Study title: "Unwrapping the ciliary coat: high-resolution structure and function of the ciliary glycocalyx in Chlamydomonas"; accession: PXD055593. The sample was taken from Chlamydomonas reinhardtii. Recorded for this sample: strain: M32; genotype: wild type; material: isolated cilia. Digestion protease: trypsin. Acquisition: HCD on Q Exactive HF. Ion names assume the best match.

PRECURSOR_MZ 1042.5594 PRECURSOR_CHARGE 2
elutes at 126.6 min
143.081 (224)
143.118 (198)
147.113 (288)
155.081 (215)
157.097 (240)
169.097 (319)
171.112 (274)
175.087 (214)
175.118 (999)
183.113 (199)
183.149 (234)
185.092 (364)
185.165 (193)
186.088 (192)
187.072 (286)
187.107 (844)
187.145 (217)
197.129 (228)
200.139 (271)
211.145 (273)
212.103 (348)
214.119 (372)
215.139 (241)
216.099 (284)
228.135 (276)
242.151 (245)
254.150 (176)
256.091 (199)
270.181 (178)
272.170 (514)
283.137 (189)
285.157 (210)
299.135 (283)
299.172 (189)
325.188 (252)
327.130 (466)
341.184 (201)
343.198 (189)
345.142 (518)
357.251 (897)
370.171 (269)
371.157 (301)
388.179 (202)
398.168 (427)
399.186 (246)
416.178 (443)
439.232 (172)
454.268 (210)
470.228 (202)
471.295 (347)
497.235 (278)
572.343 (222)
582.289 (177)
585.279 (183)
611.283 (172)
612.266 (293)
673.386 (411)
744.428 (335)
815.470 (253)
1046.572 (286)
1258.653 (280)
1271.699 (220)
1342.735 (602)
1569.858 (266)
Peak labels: 147.113 = y1 +K, 357.251 = y3 +PL, 471.295 = y4 +N, 572.343 = y5 +T, 673.386 = y6 +T, 744.428 = y7 +A, 815.470 = y8 +A, 1271.699 = y13, 1342.735 = y14 +A, 1569.858 = y16 +NI, 345.142 = b4, 416.178 = b5 +A, 454.268 = y4-NH3, 212.103 = b3-H2O, 327.130 = b4-H2O, 398.168 = b5-H2O, 497.235 = b6-H2O, 611.283 = b7-H2O, 612.266 = b7-NH3, 214.119 = internal AAA, 285.157 = internal AVN, 299.172 = internal NIA, 325.188 = internal NPL, 343.198 = internal SLAA
Peptide: AGTDAVNIAAANSLAATTNPLK
ID confidence: firm
Formula: C88H150N26O32 | Monoisotopic mass: 2083.0909 Da | Error: +6.4 ppm | Share of listed intensity explained: 43% | Bond coverage: 12 of 21 | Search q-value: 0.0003 | Precursor neutral mass: 2083.104 Da | Termini: one end was not made by the enzyme | Residues the ladder does not order: A1-D4, N7-I8, A10-L14, P20-L21